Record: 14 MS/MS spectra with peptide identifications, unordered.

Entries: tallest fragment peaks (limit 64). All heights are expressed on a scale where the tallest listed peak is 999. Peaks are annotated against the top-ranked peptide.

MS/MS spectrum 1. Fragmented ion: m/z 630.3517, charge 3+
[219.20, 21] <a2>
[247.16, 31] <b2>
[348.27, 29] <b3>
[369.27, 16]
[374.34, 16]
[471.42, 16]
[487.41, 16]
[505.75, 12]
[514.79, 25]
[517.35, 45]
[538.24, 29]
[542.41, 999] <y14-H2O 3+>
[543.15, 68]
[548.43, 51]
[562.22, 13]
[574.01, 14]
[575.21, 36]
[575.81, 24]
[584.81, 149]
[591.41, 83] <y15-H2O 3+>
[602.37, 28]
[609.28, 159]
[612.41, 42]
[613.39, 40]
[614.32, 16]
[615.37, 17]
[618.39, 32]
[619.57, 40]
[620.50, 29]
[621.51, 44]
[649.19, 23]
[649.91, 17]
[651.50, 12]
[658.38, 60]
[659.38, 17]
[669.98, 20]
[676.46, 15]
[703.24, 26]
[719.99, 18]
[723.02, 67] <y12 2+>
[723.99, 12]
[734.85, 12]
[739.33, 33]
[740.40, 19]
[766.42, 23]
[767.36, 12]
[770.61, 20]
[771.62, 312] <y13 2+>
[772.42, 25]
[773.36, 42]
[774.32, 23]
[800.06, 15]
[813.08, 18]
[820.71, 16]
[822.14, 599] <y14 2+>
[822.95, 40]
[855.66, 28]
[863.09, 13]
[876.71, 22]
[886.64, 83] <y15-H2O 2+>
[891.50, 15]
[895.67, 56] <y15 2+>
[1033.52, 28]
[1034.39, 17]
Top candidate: VFTPFQLDEEVVKPIK
How sure: 99%
Lower-ranked matches: none found
Modifications: none; Measured neutral mass: 1888.033 Da

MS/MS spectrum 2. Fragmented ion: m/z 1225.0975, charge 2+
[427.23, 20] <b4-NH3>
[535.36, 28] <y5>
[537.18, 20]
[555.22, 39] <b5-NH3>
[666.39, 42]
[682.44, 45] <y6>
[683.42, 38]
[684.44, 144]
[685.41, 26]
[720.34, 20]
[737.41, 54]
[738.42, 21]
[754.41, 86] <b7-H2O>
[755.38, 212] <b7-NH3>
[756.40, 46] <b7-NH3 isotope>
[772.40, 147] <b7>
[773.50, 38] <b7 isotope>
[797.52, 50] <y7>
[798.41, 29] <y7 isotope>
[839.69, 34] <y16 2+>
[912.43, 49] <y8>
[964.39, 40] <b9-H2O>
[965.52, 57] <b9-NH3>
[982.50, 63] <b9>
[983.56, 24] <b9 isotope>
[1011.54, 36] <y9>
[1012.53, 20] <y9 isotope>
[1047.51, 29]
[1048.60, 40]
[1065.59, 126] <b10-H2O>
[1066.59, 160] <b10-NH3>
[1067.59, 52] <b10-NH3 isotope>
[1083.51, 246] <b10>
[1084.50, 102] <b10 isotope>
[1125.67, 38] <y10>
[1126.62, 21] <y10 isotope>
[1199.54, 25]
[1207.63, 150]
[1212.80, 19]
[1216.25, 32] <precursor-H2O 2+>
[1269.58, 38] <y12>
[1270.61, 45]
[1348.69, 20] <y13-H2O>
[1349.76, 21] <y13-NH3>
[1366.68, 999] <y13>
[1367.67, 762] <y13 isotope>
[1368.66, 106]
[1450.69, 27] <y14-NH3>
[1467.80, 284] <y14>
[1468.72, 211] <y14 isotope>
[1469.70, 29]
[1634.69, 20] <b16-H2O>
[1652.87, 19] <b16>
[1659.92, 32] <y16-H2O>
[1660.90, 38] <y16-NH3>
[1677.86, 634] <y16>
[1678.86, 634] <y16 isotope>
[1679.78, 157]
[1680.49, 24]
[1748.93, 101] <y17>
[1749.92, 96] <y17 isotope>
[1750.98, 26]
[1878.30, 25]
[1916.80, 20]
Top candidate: QLSDQEAPLTPGSNVDDFFGIAK
How sure: 99%
Lower-ranked matches: none found
Modifications: none; Protein match: Nucleoside phosphorylase domain-containing protein (A0A8W8NJ18); Location: 148-170; Measured neutral mass: 2448.180 Da

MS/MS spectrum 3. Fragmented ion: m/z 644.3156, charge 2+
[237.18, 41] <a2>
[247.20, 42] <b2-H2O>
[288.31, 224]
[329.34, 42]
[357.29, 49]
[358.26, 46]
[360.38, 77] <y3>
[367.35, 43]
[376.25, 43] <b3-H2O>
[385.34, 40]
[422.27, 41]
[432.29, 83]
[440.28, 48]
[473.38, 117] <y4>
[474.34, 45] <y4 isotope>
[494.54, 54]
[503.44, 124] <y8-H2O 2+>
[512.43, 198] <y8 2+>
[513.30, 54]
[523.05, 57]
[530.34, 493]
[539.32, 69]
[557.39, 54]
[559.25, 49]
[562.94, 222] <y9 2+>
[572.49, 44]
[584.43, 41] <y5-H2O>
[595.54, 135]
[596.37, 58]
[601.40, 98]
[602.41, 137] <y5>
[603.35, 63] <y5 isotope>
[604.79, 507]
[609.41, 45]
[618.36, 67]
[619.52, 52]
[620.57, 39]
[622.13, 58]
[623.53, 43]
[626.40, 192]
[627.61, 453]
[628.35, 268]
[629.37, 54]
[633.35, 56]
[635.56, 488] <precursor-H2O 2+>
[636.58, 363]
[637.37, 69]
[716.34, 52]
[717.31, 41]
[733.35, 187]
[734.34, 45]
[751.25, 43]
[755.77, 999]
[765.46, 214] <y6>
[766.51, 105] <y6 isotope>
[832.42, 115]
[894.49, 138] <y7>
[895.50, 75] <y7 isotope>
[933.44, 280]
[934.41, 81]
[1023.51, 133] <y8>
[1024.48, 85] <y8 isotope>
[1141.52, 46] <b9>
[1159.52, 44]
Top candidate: YTEEYELGRK
How sure: 99%
Lower-ranked matches: none found
Modifications: none; Measured neutral mass: 1286.617 Da

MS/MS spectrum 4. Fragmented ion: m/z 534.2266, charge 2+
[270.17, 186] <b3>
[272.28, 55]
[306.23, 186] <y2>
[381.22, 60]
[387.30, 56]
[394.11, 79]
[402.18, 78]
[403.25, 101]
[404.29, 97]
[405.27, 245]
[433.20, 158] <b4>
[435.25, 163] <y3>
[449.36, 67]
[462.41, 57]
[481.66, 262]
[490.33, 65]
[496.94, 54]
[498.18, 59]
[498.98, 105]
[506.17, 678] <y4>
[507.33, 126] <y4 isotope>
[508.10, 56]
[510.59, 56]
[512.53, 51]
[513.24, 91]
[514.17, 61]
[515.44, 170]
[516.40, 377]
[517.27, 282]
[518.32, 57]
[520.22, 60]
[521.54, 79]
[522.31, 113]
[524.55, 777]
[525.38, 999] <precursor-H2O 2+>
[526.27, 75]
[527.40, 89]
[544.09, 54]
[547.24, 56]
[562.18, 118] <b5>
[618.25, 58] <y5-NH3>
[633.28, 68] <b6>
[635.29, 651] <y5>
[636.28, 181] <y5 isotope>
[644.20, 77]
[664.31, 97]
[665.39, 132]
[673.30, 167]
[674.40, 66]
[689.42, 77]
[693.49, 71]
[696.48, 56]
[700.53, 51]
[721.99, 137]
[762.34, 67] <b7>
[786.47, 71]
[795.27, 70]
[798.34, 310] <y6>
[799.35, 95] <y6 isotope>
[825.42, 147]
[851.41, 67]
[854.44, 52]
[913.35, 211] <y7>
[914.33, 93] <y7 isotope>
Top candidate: GPDYEAEMR
How sure: 99%
Lower-ranked matches: none found
Modifications: none; Protein match: Ankyrin-2 (CGI_10019530, K1Q086); Location: 1017-1025; Measured neutral mass: 1066.439 Da

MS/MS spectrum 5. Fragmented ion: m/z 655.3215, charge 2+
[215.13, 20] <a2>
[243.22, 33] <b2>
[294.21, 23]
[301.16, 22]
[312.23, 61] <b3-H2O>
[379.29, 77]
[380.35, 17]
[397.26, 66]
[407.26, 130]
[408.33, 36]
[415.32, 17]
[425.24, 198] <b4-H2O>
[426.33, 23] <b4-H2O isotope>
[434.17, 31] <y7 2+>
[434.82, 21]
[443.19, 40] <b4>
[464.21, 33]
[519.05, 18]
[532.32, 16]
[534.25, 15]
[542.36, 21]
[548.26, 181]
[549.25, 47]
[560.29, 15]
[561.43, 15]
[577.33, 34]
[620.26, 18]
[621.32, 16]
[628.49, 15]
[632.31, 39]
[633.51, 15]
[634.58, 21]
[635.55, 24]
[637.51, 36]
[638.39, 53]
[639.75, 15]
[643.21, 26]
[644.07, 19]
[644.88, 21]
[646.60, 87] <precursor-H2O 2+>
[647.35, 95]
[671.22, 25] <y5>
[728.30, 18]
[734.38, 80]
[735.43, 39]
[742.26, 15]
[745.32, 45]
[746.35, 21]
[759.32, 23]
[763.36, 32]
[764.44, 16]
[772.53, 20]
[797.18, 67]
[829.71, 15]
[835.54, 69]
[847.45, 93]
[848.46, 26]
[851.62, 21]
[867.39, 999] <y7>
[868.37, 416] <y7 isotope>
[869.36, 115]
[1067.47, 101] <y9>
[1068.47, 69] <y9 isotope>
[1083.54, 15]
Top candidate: EISIPVDYDMK
How sure: 90%
Lower-ranked matches: none found
Modifications: none; Measured neutral mass: 1308.628 Da

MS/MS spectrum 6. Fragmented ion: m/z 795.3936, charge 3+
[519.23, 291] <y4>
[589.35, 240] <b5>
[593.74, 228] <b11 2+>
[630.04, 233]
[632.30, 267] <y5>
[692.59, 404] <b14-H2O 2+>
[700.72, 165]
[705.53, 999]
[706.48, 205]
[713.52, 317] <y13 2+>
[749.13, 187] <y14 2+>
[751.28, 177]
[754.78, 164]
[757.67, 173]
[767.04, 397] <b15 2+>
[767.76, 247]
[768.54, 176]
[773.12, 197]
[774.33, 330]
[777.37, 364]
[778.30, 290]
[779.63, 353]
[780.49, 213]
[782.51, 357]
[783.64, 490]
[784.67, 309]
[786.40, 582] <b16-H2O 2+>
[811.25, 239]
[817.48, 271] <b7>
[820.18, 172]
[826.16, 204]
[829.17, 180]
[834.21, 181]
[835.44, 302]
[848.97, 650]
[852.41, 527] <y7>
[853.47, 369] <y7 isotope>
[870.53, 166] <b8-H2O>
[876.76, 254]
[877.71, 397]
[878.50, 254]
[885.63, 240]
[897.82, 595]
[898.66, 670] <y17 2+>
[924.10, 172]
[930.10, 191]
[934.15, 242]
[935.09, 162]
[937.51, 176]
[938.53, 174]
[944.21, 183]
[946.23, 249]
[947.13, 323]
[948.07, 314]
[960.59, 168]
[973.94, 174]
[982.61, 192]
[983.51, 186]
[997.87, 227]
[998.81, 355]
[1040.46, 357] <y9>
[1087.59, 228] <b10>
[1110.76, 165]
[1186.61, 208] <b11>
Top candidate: FTQLVDIAAQVASGMGYLEENK
How sure: 90%
Lower-ranked matches: none found
Modifications: none; Measured neutral mass: 2383.159 Da

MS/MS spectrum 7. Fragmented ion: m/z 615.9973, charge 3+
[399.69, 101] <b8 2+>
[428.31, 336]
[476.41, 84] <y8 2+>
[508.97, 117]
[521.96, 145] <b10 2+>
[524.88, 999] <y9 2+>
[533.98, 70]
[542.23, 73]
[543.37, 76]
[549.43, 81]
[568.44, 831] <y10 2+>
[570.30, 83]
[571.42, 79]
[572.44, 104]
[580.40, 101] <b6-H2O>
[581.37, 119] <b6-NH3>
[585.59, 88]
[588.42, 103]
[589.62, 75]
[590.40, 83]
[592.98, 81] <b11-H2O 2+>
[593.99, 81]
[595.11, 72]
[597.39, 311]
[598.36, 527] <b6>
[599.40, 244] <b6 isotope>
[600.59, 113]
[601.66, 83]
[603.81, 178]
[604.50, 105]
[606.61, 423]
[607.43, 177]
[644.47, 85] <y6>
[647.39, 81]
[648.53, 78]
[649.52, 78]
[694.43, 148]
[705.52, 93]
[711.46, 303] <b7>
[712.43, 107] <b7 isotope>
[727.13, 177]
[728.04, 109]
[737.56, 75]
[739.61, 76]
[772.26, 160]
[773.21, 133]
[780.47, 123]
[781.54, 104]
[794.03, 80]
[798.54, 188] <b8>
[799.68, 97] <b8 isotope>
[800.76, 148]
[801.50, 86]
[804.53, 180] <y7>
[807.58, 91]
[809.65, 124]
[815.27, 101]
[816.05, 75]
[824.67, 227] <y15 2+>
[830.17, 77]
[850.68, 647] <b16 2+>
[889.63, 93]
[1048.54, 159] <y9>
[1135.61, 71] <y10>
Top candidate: VVENGVISPFC(+57.02)DLLGVK
How sure: 90%
Lower-ranked matches: none found
Modifications: carbamidomethylation on C11; Measured neutral mass: 1844.970 Da

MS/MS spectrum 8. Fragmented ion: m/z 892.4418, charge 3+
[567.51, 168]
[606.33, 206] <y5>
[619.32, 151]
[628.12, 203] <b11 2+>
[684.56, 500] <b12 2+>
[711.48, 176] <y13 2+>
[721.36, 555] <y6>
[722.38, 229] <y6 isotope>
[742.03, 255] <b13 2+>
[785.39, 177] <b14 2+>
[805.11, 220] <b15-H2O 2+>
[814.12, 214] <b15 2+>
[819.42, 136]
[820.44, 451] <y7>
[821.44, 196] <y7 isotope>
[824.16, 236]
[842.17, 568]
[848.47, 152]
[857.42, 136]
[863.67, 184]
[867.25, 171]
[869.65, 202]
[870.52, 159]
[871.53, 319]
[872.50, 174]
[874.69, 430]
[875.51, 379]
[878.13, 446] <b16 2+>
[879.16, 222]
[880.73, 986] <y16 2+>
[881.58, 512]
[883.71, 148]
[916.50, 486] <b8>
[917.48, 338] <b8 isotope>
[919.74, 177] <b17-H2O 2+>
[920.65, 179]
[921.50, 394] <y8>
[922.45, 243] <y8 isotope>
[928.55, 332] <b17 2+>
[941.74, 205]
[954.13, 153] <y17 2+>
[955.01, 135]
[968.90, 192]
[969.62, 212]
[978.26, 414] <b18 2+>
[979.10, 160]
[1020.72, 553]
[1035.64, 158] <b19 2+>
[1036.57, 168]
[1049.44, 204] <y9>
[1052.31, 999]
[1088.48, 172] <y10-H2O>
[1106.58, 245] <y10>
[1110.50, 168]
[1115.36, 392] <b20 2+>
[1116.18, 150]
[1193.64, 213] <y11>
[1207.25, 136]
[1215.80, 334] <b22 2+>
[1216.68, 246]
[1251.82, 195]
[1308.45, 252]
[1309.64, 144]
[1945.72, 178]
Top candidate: RPAQTQSFPLQLDSGQTVDC(+57.02)TVAR
How sure: 99%
Lower-ranked matches: none found
Modifications: carbamidomethylation on C20; Measured neutral mass: 2674.304 Da

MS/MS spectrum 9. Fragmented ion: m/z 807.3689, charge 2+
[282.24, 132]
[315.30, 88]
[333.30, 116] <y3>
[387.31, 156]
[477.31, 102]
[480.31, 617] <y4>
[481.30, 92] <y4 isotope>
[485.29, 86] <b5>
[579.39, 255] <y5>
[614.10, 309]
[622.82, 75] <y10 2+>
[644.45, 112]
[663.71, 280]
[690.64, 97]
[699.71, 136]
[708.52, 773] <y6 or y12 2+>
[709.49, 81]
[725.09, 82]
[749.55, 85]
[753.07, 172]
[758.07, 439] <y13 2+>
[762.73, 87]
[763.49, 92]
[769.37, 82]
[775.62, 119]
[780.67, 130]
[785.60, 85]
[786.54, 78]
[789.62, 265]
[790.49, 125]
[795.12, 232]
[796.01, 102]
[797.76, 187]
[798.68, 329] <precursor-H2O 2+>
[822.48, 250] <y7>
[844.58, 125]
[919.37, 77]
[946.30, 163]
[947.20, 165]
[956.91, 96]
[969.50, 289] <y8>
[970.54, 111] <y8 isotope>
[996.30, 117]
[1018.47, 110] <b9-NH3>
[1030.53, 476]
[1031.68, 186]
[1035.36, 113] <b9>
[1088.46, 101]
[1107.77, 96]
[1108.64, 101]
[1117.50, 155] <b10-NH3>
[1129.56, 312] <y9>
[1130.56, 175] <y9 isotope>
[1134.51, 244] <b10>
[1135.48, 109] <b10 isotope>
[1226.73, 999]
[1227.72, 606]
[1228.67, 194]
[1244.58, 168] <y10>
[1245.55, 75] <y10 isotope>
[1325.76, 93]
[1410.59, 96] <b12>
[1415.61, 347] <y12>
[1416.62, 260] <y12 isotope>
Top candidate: VVGNDC(+57.02)FNEVFEGK
How sure: 99%
Lower-ranked matches: none found
Modifications: carbamidomethylation on C6; Measured neutral mass: 1612.723 Da

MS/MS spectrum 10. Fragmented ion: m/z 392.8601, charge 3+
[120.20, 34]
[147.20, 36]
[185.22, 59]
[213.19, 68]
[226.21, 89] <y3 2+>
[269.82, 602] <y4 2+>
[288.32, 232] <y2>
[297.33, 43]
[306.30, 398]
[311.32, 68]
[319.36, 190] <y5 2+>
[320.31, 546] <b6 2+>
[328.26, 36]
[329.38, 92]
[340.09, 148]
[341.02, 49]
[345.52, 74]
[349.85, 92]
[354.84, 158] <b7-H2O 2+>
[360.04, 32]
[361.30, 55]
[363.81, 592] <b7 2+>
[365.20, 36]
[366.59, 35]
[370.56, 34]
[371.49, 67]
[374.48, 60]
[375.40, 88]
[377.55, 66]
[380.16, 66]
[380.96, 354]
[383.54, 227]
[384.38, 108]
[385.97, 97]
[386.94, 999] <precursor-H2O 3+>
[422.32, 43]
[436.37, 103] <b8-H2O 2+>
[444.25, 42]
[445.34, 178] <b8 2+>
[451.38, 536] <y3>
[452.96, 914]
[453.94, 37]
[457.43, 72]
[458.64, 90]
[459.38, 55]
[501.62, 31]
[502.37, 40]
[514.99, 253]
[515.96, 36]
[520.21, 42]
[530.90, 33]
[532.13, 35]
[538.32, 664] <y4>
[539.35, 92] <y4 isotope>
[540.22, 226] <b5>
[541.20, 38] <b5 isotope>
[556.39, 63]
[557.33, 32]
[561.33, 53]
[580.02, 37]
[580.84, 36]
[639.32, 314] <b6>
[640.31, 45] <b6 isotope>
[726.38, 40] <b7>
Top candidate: SHEGEVSYIR
How sure: 99%
Lower-ranked matches: none found
Modifications: none; Measured neutral mass: 1175.558 Da

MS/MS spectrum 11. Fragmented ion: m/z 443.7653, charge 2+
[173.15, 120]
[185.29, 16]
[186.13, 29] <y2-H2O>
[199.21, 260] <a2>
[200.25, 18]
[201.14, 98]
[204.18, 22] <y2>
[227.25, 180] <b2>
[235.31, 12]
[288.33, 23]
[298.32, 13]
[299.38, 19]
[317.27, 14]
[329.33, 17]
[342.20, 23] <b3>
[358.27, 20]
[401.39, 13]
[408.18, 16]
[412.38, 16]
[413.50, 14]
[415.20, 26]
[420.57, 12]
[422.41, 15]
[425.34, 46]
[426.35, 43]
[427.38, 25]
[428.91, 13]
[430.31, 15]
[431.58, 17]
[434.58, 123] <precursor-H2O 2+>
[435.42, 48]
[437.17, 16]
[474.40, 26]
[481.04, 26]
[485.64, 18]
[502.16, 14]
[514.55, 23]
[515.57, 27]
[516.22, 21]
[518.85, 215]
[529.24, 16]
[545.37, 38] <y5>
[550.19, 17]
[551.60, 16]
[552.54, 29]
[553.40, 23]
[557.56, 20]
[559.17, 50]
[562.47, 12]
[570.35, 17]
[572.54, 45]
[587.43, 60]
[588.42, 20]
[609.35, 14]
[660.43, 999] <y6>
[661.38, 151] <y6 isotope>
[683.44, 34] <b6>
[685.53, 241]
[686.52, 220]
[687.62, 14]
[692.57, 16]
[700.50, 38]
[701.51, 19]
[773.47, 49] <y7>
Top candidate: LIDDLIGK
How sure: 98%
Lower-ranked matches: none found
Modifications: none; Measured neutral mass: 885.516 Da

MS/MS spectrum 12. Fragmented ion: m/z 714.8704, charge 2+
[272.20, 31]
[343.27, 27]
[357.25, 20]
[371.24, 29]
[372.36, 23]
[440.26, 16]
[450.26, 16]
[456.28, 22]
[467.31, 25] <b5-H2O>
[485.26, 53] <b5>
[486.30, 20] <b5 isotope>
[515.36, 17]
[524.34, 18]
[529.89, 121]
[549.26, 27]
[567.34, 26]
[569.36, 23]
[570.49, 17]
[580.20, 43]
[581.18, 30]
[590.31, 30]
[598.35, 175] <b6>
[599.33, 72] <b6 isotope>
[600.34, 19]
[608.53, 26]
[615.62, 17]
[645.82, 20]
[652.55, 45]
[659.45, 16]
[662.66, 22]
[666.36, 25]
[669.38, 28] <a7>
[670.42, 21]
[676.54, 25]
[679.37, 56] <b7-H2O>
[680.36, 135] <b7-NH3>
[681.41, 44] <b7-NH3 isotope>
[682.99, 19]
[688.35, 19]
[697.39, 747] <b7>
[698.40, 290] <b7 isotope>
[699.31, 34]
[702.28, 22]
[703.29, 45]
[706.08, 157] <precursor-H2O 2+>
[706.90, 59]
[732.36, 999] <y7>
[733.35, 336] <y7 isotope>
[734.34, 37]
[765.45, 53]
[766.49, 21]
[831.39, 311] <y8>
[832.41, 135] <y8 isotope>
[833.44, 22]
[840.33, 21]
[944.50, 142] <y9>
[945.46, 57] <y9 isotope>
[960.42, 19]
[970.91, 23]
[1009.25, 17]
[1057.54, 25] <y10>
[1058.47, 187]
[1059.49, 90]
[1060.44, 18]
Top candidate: GGQELLVPSQSEGK
How sure: 90%
Lower-ranked matches: none found
Modifications: none; Protein match: Odr-4-like protein (CGI_10017573, K1PTL4); Location: 237-250; Measured neutral mass: 1427.726 Da

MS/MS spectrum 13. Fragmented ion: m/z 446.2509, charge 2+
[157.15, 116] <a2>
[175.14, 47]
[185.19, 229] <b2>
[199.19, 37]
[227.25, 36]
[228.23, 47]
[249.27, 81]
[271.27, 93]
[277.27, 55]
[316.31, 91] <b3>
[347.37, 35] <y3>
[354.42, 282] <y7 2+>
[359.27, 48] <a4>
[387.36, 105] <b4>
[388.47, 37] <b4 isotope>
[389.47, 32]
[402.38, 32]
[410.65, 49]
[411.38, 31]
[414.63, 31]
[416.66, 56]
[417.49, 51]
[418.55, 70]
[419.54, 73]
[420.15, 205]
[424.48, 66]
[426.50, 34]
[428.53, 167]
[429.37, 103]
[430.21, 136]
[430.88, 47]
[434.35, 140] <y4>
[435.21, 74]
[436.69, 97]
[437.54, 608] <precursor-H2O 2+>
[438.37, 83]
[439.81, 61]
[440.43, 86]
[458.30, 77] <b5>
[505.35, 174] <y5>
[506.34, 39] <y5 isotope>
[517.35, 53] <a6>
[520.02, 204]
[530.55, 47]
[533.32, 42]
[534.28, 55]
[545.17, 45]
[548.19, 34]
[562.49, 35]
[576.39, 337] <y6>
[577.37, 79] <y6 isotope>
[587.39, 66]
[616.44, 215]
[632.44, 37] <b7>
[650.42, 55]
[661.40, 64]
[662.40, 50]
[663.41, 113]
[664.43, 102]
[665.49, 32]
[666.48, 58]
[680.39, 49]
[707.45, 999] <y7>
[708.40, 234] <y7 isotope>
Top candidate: ALMAASSLK
How sure: 99%
Lower-ranked matches: none found
Modifications: none; Measured neutral mass: 890.487 Da

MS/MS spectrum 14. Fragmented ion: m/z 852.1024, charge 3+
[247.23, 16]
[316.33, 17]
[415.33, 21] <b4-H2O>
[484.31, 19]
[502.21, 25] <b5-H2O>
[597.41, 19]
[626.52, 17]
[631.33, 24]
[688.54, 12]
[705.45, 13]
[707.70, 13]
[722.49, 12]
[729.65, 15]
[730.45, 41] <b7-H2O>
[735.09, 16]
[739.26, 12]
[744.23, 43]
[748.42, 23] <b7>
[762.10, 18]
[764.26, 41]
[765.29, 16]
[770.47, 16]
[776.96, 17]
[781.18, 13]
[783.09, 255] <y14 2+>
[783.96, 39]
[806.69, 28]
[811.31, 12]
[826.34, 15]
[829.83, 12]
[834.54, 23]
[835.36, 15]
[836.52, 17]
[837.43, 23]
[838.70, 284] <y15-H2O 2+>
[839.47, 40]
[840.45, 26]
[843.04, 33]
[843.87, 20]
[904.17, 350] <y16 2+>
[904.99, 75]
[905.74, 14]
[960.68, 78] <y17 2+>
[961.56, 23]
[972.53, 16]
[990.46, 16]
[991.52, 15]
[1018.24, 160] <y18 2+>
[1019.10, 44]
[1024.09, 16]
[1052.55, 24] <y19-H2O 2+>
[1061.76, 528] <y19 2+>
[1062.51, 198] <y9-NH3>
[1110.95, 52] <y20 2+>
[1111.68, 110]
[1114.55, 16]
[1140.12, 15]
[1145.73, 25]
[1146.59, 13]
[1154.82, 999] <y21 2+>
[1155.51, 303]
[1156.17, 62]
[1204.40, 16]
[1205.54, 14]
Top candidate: FVSVSDILEPTDDGKDSQIFITK
How sure: 99%
Lower-ranked matches: none found
Modifications: none; Measured neutral mass: 2553.285 Da

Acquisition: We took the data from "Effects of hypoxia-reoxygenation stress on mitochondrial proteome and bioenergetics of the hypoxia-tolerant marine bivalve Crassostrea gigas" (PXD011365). Species of origin: Magallana gigas. The sample: material: gill mitochondria; extract: phosphoprotein-enriched mitochondrial proteins. Enzymatic digestion was performed using trypsin. The fragment scans are low resolution (about ±0.5 m/z).